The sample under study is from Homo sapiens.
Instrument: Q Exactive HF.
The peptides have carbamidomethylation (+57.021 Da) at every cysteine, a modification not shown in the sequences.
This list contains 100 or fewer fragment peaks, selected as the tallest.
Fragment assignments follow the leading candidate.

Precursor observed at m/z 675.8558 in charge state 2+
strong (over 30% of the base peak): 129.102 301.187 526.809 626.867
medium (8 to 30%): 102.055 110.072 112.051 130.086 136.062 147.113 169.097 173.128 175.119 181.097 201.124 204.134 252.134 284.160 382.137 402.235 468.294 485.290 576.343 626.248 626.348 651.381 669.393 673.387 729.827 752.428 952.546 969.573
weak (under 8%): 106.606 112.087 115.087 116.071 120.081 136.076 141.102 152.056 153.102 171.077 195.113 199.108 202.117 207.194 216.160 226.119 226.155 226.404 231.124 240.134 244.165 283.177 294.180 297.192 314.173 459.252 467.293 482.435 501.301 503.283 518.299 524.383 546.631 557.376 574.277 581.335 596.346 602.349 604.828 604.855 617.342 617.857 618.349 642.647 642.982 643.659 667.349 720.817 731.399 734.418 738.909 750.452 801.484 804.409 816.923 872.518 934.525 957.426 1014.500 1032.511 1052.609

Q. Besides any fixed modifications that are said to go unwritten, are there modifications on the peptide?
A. Yes, this peptide carries phosphorylation on T3.

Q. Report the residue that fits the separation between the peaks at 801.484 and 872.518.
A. A gap of 71.034 fits alanine (A), residue mass 71.037.

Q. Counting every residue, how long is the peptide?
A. The peptide is 13 residues long.

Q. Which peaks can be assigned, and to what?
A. y1 (147.113); y2 (204.134); y3 (301.187); y4 (402.235); y5 (503.283); y6 (602.349); y7 (673.387); y8 (801.484); y9 (872.518); y10 (969.573); y10++ (485.290); b2 (201.124); b3 (382.137); y1-H2O (129.102); y1-NH3 (130.086); y3-H2O (283.177); y11-H3PO4 (1052.609); y11-H3PO4++ (526.809); y12-H3PO4++ (576.343); b3-H3PO4 (284.160); b7-H3PO4 (651.381); b8-H3PO4 (750.452); b10-H3PO4 (952.546); b10-H2O (1032.511); a2 (173.128); prec-H3PO4++ (626.867); prec-NH3++ (667.349); int. PA-CO (141.102); int. PA (169.097); int. TP-H2O (181.097); int. TP (199.108); int. PAK (297.192); int. PAKAV (467.293)

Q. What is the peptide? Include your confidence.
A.
- TVT[Phospho]PAKAVTTPGK (confidence 99%)